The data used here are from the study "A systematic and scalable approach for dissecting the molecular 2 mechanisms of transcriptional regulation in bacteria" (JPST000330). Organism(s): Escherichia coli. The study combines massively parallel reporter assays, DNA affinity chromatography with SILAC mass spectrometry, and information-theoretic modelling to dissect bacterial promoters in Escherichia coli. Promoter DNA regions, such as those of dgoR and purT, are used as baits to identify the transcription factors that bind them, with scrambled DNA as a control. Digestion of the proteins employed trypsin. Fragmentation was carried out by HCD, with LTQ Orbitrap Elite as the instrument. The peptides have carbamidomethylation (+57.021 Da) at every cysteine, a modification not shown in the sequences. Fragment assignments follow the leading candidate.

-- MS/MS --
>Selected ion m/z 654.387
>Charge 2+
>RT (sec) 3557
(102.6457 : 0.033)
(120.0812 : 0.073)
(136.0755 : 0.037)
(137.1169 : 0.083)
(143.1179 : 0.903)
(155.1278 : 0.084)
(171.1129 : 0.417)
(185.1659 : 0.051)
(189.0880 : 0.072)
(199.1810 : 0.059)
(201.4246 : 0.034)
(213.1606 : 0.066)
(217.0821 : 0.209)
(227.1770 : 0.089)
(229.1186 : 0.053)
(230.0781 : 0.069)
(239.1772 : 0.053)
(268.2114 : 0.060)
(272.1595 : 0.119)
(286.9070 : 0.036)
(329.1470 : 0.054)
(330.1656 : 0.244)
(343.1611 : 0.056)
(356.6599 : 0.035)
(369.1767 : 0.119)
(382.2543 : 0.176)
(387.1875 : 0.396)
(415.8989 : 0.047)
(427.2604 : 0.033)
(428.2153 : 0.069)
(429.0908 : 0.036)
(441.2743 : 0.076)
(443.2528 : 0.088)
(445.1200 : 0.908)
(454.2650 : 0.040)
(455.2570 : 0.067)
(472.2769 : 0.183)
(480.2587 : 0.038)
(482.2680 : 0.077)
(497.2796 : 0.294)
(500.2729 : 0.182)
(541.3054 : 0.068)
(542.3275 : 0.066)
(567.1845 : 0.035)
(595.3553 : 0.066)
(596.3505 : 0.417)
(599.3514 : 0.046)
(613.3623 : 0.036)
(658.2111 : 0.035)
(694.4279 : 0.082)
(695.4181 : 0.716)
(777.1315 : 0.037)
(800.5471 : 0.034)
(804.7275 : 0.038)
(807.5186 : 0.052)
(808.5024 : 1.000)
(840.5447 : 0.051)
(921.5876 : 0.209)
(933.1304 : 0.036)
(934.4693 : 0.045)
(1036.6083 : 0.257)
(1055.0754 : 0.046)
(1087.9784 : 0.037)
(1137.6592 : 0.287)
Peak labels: 155.13 -> y1 +K(+8.01); 268.21 -> y2 +L; 382.25 -> y3 +N; 497.28 -> y4 +D; 596.35 -> y5 +V; 695.42 -> y6 +V; 808.50 -> y7 +L; 921.59 -> y8 +I; 1036.61 -> y9 +D; 1137.66 -> y10 +T; 171.11 -> b2 +GI; 272.16 -> b3 +T; 387.19 -> b4 +D; 500.27 -> b5 +I; 613.36 -> b6 +L; 137.12 -> y1-H2O; 480.26 -> y4-NH3; 369.18 -> b4-H2O; 143.12 -> a2; 472.28 -> a5; 185.17 -> internal LV-CO; 189.09 -> internal TD-CO; 199.18 -> internal IL-CO; 213.16 -> internal LV; 217.08 -> internal TD; 227.18 -> internal IL; 229.12 -> internal DI; 230.08 -> internal DN; 329.15 -> internal VDN; 330.17 -> internal ITD; 343.16 -> internal DNL; 428.22 -> internal VVDN; 441.27 -> internal DILV; 443.25 -> internal ITDI
Match: GITDILVVDNLK(+8.01) 99%
Modifications: a heavy SILAC label on K12
Elemental formula: C52[13C]6H102N12[15N]2O19
Bond coverage: 10 of 11
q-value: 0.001
Organism: Escherichia coli
Observed mass: 1306.759 Da
Residues the ladder does not order: G1-I2